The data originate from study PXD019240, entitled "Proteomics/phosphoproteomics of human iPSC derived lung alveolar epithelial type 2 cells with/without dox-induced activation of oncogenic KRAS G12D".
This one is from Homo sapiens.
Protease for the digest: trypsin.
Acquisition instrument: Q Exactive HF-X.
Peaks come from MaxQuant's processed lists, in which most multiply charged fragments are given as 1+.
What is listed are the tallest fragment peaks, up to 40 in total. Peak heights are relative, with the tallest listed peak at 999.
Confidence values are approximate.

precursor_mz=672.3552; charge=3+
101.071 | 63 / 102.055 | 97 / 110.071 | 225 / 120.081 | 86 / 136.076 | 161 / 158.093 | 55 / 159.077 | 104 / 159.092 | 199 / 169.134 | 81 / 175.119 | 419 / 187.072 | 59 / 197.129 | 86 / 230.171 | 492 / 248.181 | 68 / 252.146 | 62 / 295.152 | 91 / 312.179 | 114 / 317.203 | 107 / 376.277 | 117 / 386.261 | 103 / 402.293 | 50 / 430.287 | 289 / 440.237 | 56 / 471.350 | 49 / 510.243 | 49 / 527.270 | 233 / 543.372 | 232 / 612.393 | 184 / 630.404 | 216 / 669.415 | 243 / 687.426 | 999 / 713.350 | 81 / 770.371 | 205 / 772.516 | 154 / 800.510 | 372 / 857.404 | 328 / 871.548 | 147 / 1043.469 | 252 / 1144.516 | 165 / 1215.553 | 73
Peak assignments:
  175.119 y1+ +R
  312.179 y2+ +H
  440.237 y3+ +Q
  527.270 y4+ +S
  713.350 y5+ +W
  770.371 y6+ +G
  857.404 y7+ +S
  1043.469 y9+ +GE
  1144.516 y10+ +T
  1215.553 y11+ +A
  317.203 b1+ +(tmt)-S
  430.287 b2+ +L
  543.372 b3+ +L
  630.404 b4+ +S
  687.426 b5+ +G
  800.510 b6+ +L
  871.548 b7+ +A
  158.093 y1-NH3+
  295.152 y2-NH3+
  510.243 y4-NH3+
  612.393 b4-H2O+
  669.415 b5-H2O+
  402.293 a2+
  772.516 a6+
  159.077 internal TG
  187.072 internal GE
  101.071 imm. Q
  102.055 imm. E
  110.071 imm. H
  159.092 imm. W
  230.171 whole tag
Top candidate: (tmt)-SLLSGLATGESGWSQHR
Probability: 0.99
Modified residues: a TMT 6/10/11-plex tag on the N-terminus; Chemical formula: C84[13C]4H140N25[15N]O28; Calculated monoisotopic mass: 2014.0435 Da; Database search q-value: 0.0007; Protein: WD repeat-containing protein 91 (WDR91, A4D1P6); Protein's organism: Homo sapiens